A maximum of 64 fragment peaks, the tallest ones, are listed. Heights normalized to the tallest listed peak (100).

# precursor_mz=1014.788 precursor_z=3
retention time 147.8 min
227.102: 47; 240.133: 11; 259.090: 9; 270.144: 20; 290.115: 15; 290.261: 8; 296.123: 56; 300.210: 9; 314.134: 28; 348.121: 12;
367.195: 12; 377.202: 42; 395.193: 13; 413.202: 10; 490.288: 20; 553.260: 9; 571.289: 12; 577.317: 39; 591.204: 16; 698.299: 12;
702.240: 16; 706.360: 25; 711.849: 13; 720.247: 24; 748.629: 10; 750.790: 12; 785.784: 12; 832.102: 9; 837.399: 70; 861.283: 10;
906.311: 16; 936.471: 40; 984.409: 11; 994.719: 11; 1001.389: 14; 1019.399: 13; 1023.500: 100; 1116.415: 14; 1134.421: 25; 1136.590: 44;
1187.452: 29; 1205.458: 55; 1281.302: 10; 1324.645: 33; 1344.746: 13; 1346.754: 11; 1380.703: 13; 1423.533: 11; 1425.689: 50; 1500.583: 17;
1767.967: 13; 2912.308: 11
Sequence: TDMGGEEGEIDAPESVTGMLSVMESLTEK
Match probability: 0.99
Modifications: none
Formula: C124H204N30O52S3
Intensity explained: 76%
Bonds covered: 17 of 28
Observed mass: 3041.342 Da
Order not fixed by the main ion series: T1-M3, G4-E6, G8-E9, P13-V16, G18-M19, T27-K29
Assignments:
  1023.50 y9
  837.40 y7
  296.12 int PES-H2O
  1205.46 b12
  1425.69 y13
  227.10 int PE
  1136.59 y10
  377.20 y3
  936.47 y8
  577.32 y5
  1324.65 y12
  1187.45 b12-H2O
  314.13 int PES
  706.36 y6
  1134.42 b11
  720.25 b7
  490.29 y4
  1500.58 b15-H2O
  591.20 b6
  906.31 b9
  702.24 b7-H2O
  290.12 int TGM
  1001.39 b10-H2O
  1116.42 b11-H2O
  1019.40 b10
  348.12 b3
  413.20 int PESV
  259.09 int EE

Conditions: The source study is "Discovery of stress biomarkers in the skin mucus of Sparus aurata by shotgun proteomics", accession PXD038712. The biological material was derived from Sparus aurata. Sample details: material: skin mucus; treatment: hypoxia. Enzyme: trypsin. MS used: Q Exactive.